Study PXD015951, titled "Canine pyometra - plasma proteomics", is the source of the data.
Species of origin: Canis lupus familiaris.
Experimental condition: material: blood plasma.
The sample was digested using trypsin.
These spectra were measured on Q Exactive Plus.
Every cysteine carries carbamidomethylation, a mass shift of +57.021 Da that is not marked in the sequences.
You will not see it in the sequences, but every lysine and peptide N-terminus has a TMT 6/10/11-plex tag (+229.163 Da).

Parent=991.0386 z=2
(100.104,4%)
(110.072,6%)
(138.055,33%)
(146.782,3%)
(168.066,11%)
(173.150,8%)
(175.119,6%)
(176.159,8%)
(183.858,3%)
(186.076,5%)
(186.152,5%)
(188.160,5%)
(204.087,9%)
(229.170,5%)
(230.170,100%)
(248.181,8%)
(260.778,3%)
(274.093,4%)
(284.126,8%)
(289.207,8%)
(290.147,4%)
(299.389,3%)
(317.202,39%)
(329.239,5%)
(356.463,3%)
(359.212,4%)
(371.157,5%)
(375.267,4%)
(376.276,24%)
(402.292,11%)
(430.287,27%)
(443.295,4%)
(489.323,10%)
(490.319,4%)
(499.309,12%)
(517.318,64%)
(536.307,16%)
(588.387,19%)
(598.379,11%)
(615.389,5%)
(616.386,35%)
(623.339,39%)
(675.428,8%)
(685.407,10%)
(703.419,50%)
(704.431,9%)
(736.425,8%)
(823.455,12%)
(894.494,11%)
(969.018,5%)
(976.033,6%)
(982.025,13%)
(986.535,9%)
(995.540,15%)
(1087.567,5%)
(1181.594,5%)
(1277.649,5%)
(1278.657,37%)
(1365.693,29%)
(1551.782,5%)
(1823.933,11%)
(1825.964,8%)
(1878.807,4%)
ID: SLSVSPGETASISCK, probability 0.99
Modified residues: only the fixed ones
Calculated monoisotopic mass: 1980.0603 Da
Precursor neutral mass: 1980.063 Da
Assigned peaks: 230.170 [tag ion] | 517.318 [b3] | 703.419 [b5] | 317.202 [b1] | 623.339 [y3] | 1278.657 [y10] | 616.386 [b4] | 1365.693 [y11] | 430.287 [b2] | 376.276 [y1] | 536.307 [y2] | 995.540 [y7] | 982.025 [precursor-18^2] | 823.455 [y5] | 499.309 [b3-18] | 598.379 [b4-18] | 402.292 [a2] | 894.494 [y6] | 489.323 [a3] | 685.407 [b5-18] | 986.535 [b8] | 675.428 [a5] | 736.425 [y4] | 289.207 [a1] | 284.126 [internal PGE] | 1551.782 [y13] | 1181.594 [y9] | 371.157 [internal SPGE]